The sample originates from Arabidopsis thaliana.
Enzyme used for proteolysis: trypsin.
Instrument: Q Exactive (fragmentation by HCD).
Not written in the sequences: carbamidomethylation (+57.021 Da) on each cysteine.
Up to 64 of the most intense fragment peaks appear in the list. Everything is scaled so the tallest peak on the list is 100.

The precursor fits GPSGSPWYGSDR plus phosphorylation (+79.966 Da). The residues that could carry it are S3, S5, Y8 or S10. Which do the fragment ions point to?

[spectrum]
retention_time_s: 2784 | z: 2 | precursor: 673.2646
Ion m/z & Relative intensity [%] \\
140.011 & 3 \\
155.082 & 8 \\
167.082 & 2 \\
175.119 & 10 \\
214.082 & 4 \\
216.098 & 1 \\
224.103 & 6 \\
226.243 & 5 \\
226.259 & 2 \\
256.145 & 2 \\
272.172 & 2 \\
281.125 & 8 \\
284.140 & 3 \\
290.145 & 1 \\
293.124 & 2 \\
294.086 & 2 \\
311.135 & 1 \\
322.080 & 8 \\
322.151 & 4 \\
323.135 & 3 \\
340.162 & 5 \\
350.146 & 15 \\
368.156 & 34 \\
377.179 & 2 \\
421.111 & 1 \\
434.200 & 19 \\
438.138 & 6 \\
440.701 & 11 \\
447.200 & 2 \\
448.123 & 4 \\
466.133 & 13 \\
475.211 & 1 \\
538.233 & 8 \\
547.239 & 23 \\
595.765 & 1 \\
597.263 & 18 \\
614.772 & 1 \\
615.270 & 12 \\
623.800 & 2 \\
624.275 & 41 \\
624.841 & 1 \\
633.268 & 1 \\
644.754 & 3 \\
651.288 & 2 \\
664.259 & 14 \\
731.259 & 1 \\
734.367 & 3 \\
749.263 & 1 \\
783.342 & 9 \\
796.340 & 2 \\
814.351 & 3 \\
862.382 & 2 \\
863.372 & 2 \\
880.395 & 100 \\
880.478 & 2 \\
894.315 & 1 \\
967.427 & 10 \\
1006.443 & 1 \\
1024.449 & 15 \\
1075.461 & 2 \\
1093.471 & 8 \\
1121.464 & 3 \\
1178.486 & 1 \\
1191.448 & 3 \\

The residue carrying it is S3: GPS[+79.9663]GSPWYGSDR. S3 fits b3 at 322.080, y8 at 967.427 and y9 at 1024.449; the alternative, S5, fails to. The observation of y5 at 597.263, y7 at 880.395 and y9 at 1024.449 is consistent with S3 and inconsistent with Y8. A modification at S3 accounts for y4 at 434.200, y5 at 597.263 and y7 at 880.395, whereas one at S10 does not.

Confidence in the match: very strong, 99%
Explained peaks: 175.119 y1; 290.145 y2; 377.179 y3; 434.200 y4; 597.263 y5; 783.342 y6; 880.395 y7; 440.701 y7++; 967.427 y8; 1024.449 y9; 1191.448 y10; 644.754 y11++; 155.082 b2; 322.080 b3; 466.133 b5; 749.263 b7; 862.382 y7-H2O; 863.372 y7-NH3; 475.211 y8-H2O++; 1006.443 y9-H2O; 1093.471 y10-H3PO4; 547.239 y10-H3PO4++; 595.765 y11-H3PO4++; 224.103 b3-H3PO4; 281.125 b4-H3PO4; 368.156 b5-H3PO4; 448.123 b5-H2O; 651.288 b7-H3PO4; 731.259 b7-H2O; 814.351 b8-H3PO4; 894.315 b8-H2O; 294.086 a3; 438.138 a5; 624.275 prec-H3PO4++; 664.259 prec-H2O++; 256.145 internal-PW-CO; 284.140 internal-PW; 447.200 internal-PWY